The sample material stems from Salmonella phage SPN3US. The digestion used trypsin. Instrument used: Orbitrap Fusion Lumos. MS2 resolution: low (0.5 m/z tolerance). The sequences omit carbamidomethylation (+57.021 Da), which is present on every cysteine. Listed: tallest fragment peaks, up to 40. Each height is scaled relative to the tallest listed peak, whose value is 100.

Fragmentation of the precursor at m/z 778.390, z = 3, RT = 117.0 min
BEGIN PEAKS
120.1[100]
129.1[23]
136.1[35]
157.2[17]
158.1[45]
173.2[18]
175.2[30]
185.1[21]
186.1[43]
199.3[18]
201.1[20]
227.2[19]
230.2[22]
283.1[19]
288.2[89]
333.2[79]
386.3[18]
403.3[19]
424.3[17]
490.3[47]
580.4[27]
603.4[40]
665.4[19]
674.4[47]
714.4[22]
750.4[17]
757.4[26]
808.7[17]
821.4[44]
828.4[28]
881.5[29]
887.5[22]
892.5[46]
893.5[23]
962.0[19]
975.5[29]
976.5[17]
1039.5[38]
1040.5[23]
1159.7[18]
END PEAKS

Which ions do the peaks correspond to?
y1 +R 175.2, y2 +L 288.2, y3 +D 403.3, y4 +S 490.3, y5 +L 603.4, y6 +A 674.4, y7 +M[+15.9949] 821.4, y8 +A 892.5, y9 +F 1039.5, b2 +NA 186.1, b3 +F 333.2, b8 881.5, y1-H2O 157.2, y3-NH3 386.3, b7-H2O 750.4, a2 158.1, imm(F) 120.1, imm(Y) 136.1, y8+i 893.5, y9+i 1040.5

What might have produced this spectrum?
NAFYGSQILATQFAM[+15.9949]ALSDLR (99%)